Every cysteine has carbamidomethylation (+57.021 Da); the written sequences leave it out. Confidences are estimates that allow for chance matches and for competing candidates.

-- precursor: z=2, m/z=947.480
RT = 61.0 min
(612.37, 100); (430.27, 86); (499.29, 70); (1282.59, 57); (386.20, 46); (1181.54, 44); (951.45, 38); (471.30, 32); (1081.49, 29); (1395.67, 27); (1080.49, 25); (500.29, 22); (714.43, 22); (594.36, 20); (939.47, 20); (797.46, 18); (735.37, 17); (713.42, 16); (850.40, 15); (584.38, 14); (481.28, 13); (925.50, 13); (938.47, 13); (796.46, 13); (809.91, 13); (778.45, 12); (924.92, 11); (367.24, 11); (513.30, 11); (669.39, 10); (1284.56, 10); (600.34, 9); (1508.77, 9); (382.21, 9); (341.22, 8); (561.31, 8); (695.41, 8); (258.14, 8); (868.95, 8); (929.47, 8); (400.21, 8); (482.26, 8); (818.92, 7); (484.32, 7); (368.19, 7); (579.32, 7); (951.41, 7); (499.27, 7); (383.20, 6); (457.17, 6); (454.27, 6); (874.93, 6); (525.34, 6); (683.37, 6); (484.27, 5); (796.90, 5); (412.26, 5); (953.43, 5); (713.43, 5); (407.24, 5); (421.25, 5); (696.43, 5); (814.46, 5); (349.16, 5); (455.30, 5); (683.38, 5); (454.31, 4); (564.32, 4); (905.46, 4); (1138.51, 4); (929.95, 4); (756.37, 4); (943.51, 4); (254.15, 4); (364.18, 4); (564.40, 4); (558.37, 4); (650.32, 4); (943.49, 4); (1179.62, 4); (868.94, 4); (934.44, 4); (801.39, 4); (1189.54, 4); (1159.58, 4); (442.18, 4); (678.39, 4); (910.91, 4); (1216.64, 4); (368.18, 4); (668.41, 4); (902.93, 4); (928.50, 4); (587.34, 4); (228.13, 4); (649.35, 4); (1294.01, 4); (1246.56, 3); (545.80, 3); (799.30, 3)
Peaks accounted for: 430.27 is y4+; 561.31 is y5+ +M; 735.37 is y7+ +SS; 850.40 is y8+ +D; 951.45 is y9+ +T; 1080.49 is y10+ +Q[+0.9840]; 1181.54 is y11+ +T; 1282.59 is y12+ +T; 1395.67 is y13+ +L; 1508.77 is y14+ +L; 818.92 is y15++ +Q; 258.14 is b3+ +SAV; 386.20 is b4+ +Q; 499.29 is b5+ +L; 612.37 is b6+ +L; 713.42 is b7+ +T; 814.46 is b8+ +T; 943.51 is b9+ +Q[+0.9840]; 1159.58 is b11+ +TD; 412.26 is y4-H2O+; 809.91 is y15-H2O++; 368.19 is b4-H2O+; 481.28 is b5-H2O+; 482.26 is b5-NH3+; 594.36 is b6-H2O+; 695.41 is b7-H2O+; 796.46 is b8-H2O+; 925.50 is b9-H2O+; 584.38 is a6+; 938.47 is prec-H2O++; 228.13 is VQ internal; 341.22 is VQL internal; 1081.49 is y10+ iso1
Putative peptide: SAVQLLTTQ[+0.9840]TDSSMPSVK [firm, 99%]
Share of listed intensity explained: 63% | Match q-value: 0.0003 | Order not fixed by the main ion series: S1-V3, P15-K18

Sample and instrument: The origin of the sample is Adineta vaga. The sample: material: whole animal soluble protein extract. Digestion enzyme: trypsin. The instrument was timsTOF Pro.